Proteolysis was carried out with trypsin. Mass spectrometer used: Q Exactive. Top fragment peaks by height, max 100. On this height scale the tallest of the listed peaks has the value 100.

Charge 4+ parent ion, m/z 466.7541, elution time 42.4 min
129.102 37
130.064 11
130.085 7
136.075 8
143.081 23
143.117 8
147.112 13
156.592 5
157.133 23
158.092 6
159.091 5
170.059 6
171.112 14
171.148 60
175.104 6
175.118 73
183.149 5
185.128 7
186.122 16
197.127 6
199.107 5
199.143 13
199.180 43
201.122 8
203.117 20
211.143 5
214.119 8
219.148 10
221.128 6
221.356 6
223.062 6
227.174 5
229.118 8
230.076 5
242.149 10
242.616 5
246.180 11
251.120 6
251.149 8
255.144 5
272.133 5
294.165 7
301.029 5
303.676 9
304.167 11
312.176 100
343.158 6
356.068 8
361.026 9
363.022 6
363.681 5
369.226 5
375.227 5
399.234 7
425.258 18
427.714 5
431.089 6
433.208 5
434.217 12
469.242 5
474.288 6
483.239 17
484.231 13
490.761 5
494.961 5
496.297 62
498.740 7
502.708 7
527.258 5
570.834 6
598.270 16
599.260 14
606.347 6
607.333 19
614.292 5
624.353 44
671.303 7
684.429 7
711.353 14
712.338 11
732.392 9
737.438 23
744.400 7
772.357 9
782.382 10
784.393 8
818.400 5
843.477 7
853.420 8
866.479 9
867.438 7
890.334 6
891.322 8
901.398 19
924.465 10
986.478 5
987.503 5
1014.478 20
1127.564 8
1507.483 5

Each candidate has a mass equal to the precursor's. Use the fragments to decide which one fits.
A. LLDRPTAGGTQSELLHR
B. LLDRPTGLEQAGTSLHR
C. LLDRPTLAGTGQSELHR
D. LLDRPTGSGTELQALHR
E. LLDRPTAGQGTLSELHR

Candidate D: LLDRPTGSGTELQALHR. Matched b and y ions per candidate: 5 for A, 5 for B, 5 for C, 11 for D and 5 for E.

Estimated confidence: 0.99
Peak assignments:
| m/z | ion |
|---|---|
| 175.12 | y1 |
| 312.18 | y2 |
| 156.59 | y2++ |
| 425.26 | y3 |
| 496.30 | y4 |
| 624.35 | y5 |
| 737.44 | y6 |
| 369.23 | y6++ |
| 866.48 | y7 |
| 227.17 | b2 |
| 1127.56 | b11 |
| 158.09 | y1-NH3 |
| 294.17 | y2-H2O |
| 607.33 | y5-NH3 |
| 304.17 | y5-NH3++ |
| 867.44 | y16-NH3++ |
| 490.76 | b10-H2O++ |
| 199.18 | a2 |
| 343.16 | internal-PTGS |